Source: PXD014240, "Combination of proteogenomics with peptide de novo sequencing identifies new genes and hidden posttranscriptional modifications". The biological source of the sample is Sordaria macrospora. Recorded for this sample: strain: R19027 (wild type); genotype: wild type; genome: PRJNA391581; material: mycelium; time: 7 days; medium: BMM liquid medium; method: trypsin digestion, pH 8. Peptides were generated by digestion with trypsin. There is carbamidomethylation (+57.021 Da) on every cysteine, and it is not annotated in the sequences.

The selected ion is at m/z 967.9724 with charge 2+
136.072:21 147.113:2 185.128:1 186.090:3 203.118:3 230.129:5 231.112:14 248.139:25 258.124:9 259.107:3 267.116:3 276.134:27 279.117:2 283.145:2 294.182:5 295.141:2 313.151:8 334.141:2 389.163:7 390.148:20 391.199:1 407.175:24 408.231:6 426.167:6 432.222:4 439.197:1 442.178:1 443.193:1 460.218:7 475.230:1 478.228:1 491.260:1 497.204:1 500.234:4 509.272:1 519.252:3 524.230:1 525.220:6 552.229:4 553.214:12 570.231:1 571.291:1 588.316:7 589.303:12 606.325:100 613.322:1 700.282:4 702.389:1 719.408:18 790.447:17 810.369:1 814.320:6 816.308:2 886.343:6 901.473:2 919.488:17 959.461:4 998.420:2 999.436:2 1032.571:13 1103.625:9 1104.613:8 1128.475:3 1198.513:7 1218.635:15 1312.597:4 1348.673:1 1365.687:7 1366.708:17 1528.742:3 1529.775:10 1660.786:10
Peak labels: y1 +K 147.113, y2 +F 294.182, y4 +TN 509.272, y5 +P 606.325, y6 +L 719.408, y7 +A 790.447, y8 +E 919.488, y9 +L 1032.571, y11 +DA 1218.635, b2 +QF 276.134, b3 +M 407.175, b4 +Y 570.231, y3-NH3 391.199, y4-H2O 491.260, y5-H2O 588.316, y5-NH3 589.303, y6-NH3 702.389, y8-H2O 901.473, y12-NH3 1348.673, b2-H2O 258.124, b2-NH3 259.107, b3-H2O 389.163, b3-NH3 390.148, b4-H2O 552.229, b4-NH3 553.214, b5-NH3 700.282, b6-H2O 814.320, b7-NH3 886.343, b8-NH3 999.436, b9-NH3 1128.475, b10-H2O 1198.513, b11-NH3 1312.597, a2 248.139, p-NH3++ 959.461, int. AL 185.128, int. FM 279.117, int. PTN-H2O 295.141, int. PTN 313.151, int. FDA 334.141, int. YFD 426.167, int. FMY 442.178, int. PTNF 460.218, int. YFDA 497.204
Suggested sequence: QFMYFDALEALPTNFK - 99%
PTMs: none | Formula: C92H131N19O25S | Monoisotopic mass: 1933.9284 Da | Bond coverage: 12 of 15 | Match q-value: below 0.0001 | Source protein: Ubiquitin-activating enzyme E1 1 (SMACR_01774, A0A8S9A3E3) | Taxon: Sordaria macrospora | Precursor neutral mass: 1933.930 Da | Residues whose order the peaks leave open: Q1-F2, D6-A7, T13-N14